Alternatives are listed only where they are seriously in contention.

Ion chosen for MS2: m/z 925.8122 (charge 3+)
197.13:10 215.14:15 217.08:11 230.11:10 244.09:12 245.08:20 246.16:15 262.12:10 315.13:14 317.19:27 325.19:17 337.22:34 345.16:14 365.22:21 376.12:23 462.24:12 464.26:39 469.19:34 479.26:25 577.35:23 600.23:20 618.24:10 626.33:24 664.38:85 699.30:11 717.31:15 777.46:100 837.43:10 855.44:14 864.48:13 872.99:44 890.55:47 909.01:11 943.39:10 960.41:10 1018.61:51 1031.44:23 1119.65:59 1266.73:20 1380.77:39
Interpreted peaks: 246.16 (y2 +AR), 317.19 (y3 +A), 464.26 (y4 +F), 577.35 (y5 +L), 664.38 (y6 +S), 777.46 (y7 +L), 890.55 (y8 +L), 1018.61 (y9 +Q), 1119.65 (y10 +T), 1266.73 (y11 +F), 1380.77 (y12 +N), 872.99 (y16++), 618.24 (b5), 717.31 (b6 +V), 960.41 (b8 +NE), 1031.44 (b9 +A), 864.48 (y16-NH3++), 469.19 (b4-H2O), 600.23 (b5-H2O), 699.30 (b6-H2O), 215.14 (a2), 217.08 (internal DE-CO), 230.11 (internal TQ), 244.09 (internal NE), 245.08 (internal DE), 262.12 (internal NF), 315.13 (internal NEA), 325.19 (internal PIN), 365.22 (internal PGPI), 376.12 (internal DEM), 479.26 (internal PGPIN), 626.33 (internal PGPINF)
Best match: ELDEMVNEAPGPINFTQLLSLFAAR (99%)
PTMs: none
Calculated monoisotopic mass: 2774.3949 Da
Matched intensity: 89%
Backbone bonds with an ion: 15 of 24
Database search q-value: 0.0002
Neutral mass: 2774.415 Da
Stretches of unproven order: E1-M5, N7-E8, P10-I13, A24-R25

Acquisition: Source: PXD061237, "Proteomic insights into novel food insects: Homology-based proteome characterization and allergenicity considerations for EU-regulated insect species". Sample details: material: dried whole insect powder. Proteolysis: trypsin. MS instrument: Q Exactive HF.